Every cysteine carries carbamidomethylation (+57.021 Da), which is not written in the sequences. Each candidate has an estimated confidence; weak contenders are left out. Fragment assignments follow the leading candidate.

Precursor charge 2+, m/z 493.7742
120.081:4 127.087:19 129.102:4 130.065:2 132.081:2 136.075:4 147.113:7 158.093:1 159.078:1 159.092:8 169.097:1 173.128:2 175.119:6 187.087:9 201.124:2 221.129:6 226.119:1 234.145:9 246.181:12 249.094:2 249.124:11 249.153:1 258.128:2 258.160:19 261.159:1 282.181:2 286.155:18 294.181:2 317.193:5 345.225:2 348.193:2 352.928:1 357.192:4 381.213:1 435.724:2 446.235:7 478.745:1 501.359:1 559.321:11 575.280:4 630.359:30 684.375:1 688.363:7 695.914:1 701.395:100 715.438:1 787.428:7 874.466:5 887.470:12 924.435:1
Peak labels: y1 +R (175.119), y3 +AA (317.193), y4 +E (446.235), y5 +L (559.321), y6 +A (630.359), y7 +A (701.395), y8 +W (887.470), b2 +VW (286.155), b3 +A (357.192), y1-NH3 (158.093), y7-NH3 (684.375), y8-NH3(2+) (435.724), a2 (258.160), imm(W) (159.092)
First choice: VWAALEAAR (confidence 99%)
Elemental formula: C45H71N13O12 | Monoisotopic mass: 985.5345 Da | Explained intensity: 62% | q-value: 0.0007 | Organism: Trichoplusia ni | Measured neutral mass: 985.534 Da

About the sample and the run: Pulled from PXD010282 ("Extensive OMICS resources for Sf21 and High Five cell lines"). Species in the dataset: Spodoptera frugiperda and Trichoplusia ni. The digestion used trypsin. Note that fragments of known charge are reported as if singly charged.